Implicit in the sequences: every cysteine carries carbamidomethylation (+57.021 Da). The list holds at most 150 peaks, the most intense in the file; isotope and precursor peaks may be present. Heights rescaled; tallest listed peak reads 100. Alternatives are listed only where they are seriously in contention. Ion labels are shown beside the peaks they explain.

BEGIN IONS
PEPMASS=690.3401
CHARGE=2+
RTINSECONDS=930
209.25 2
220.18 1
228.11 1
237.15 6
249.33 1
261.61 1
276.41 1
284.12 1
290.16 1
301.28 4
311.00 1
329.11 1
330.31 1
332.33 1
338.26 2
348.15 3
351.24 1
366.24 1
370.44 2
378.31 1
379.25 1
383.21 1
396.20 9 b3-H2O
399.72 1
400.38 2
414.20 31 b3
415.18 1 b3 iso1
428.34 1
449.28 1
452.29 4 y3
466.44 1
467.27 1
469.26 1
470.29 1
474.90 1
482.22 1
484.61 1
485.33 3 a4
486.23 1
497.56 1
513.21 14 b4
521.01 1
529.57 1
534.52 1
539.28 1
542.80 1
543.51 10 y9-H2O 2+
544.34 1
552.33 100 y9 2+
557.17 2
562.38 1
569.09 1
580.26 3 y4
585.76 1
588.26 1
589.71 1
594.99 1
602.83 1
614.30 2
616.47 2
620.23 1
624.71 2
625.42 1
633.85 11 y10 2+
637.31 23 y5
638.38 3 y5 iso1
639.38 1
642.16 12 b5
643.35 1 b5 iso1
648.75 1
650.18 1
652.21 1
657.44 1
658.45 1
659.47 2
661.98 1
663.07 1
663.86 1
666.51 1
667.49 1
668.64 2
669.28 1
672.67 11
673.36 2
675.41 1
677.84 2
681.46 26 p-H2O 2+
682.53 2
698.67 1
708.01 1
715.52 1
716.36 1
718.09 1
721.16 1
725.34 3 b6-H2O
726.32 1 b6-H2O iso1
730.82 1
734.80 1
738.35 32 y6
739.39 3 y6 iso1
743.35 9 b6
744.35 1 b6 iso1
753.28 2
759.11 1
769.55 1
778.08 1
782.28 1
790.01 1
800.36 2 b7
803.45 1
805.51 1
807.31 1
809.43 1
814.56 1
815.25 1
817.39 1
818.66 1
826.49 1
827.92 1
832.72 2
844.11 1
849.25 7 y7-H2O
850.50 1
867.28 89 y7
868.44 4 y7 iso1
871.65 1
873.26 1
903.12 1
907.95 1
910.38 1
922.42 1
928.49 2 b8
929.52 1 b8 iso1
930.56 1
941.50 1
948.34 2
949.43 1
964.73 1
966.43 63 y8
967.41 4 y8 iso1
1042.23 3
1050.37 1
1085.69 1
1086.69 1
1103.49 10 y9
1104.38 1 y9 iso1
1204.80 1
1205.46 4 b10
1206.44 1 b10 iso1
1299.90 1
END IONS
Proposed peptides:
#1 IYHVETGQNYR - 99%
Modified residues: none
Explained intensity: 82%
Neutral mass: 1378.666 Da

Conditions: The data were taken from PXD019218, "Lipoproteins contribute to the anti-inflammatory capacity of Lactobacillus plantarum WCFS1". In terms of species, the sample is from Lactiplantibacillus plantarum WCFS1. Lactobacillus plantarum WCFS1 wild type and its lgt (prolipoprotein diacylglyceryl transferase) deletion mutant were compared by proteomics of culture supernatant proteins. The aim was to see how loss of lipoprotein acylation changes the secreted proteins, including release of lipoproteins. Sample conditions: strain: WCFS1; material: culture supernatant proteins; medium: chemically defined medium; extract: TCA precipitation, SDS-PAGE gel slices; genotype: lgt deletion mutant; fraction: gel slice 5. Digestion enzyme: trypsin. Spectra from LTQ Orbitrap, fragmentation method CID. Low-resolution MS/MS; allow 0.5 m/z on fragment masses.